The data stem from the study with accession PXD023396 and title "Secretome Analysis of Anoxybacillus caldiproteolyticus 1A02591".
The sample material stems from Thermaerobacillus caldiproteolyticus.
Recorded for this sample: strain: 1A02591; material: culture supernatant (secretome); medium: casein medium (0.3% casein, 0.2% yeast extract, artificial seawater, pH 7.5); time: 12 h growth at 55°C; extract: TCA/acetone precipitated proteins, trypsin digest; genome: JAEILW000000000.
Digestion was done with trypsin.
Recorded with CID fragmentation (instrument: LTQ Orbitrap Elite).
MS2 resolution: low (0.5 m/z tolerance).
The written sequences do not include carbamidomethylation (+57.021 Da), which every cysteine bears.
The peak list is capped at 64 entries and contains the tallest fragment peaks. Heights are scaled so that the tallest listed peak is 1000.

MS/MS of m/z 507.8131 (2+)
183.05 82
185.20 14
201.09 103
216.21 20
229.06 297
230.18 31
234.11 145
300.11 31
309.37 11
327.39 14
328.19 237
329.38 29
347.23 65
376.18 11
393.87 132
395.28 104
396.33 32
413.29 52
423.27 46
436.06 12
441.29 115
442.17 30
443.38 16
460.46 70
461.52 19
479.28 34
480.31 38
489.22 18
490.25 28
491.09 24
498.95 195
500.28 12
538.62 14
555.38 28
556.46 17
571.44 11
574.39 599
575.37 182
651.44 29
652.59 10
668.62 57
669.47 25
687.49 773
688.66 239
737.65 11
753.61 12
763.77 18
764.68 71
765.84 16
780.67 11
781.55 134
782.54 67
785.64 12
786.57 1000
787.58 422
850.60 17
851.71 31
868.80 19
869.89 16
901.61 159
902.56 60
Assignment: LDVINLLSK - 99%
Mods: none; Explained intensity: 85%; Bonds covered: 7 of 8; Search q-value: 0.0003
Assignments: 786.57 y7; 687.49 y6; 574.39 y5; 787.58 y7+i; 229.06 b2; 688.66 y6+i; 328.19 b3; 498.95 p-H2O(2+); 575.37 y5+i; 901.61 y8; 234.11 y2; 781.55 b7; 393.87 y7(2+); 441.29 b4; 201.09 a2; 460.46 y4; 782.54 b7+i; 347.23 y3; 902.56 y8+i; 413.29 a4; 423.27 b4-H2O; 300.11 a3; 442.17 b4+i; 651.44 b6-NH3; 555.38 b5; 461.52 y4+i; 652.59 b6-NH3+i